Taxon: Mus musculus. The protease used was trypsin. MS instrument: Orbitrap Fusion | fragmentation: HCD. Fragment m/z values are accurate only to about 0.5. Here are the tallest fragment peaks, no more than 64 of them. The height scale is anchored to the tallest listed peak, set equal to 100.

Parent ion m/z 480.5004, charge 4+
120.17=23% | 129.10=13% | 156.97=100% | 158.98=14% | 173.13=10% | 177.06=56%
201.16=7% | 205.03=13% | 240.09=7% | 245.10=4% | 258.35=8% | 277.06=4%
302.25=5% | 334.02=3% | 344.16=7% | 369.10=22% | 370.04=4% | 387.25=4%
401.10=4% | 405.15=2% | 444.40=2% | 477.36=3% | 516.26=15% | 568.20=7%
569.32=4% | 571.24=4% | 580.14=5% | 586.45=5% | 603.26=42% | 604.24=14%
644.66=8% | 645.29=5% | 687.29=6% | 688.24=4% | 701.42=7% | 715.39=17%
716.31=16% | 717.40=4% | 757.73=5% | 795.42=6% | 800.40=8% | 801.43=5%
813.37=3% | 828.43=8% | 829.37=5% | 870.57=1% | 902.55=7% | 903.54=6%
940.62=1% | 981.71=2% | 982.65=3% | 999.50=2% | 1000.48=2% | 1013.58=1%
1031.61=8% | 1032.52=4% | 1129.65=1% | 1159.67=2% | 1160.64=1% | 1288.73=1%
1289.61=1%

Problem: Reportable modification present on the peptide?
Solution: Modifications to report: none.

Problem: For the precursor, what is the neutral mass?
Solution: Subtract 1.00728 from the m/z and multiply the result by 4: 1917.972 Da.

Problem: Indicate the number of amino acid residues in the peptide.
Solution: Residue count: 16.

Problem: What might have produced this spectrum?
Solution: GFEALIEKEWISFGHR
Reliability: high, 99%
Competing matches: -

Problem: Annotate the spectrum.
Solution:
- 369.10: y3
- 516.26: y4
- 603.26: y5
- 302.25: y5^2+
- 716.31: y6
- 902.55: y7
- 1031.61: y8
- 1159.67: y9
- 1288.73: y10
- 645.29: y10^2+
- 701.42: y11^2+
- 205.03: b2
- 334.02: b3
- 405.15: b4
- 571.24: y9-H2O^2+
- 999.50: b9-H2O
- 795.42: b14-H2O^2+
- 177.06: a2
- 156.97: y1-H2O or y2^2+
- 120.17: imm. F
- 158.98: imm. W
- 370.04: y3 M+1
- 604.24: y5 M+1
- 717.40: y6 M+1
- 1032.52: y8 M+1
- 1160.64: y9 M+1

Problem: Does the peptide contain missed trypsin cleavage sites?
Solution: 1, C-terminal to K8.

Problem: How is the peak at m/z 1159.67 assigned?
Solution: What appears at m/z 1159.67 is y9, namely the last 9 residues (KEWISFGHR), charge 1+.

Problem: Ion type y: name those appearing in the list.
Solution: y3, y4, y5, y6, y7, y8, y9, y10 and y11.